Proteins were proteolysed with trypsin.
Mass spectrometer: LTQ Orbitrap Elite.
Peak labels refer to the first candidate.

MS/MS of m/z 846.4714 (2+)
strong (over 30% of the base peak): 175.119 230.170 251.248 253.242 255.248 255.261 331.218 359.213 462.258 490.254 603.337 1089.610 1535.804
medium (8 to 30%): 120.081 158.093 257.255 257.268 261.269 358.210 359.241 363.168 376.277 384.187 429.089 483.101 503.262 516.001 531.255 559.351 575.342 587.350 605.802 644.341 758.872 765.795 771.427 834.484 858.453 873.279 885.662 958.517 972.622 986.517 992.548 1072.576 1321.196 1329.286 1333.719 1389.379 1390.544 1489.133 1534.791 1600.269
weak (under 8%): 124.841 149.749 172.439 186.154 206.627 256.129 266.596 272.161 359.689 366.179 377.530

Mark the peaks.
| m/z | ion |
|---|---|
| 175.119 | y1 |
| 359.241 | y3 |
| 559.351 | y5 |
| 834.484 | y7 |
| 992.548 | y9 |
| 1089.610 | y10 |
| 359.213 | b1 |
| 490.254 | b2 |
| 603.337 | b3 |
| 771.427 | b5 |
| 858.453 | b6 |
| 986.517 | b7 |
| 158.093 | y1-17 |
| 1072.576 | y10-17 |
| 331.218 | a1 |
| 462.258 | a2 |
| 575.342 | a3 |
| 958.517 | a7 |
| 256.129 | PAS internal |
| 272.161 | ISA internal |
| 363.168 | SQF internal |
| 384.187 | PASQ internal |
| 531.255 | PASQF internal |
| 644.341 | PASQFI internal |
| 120.081 | immonium F |
| 230.170 | cleaved tag |

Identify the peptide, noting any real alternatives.
(+229.16)-EMIPASQFISALR 99%

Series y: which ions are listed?
y1, y3, y5, y7, y9 and y10.

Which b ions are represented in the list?
b1, b2, b3, b5, b6 and b7.

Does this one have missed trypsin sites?
Missed sites: 0.

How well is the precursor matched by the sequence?
That is an error of +0.2 ppm, since the calculated m/z is 846.4712.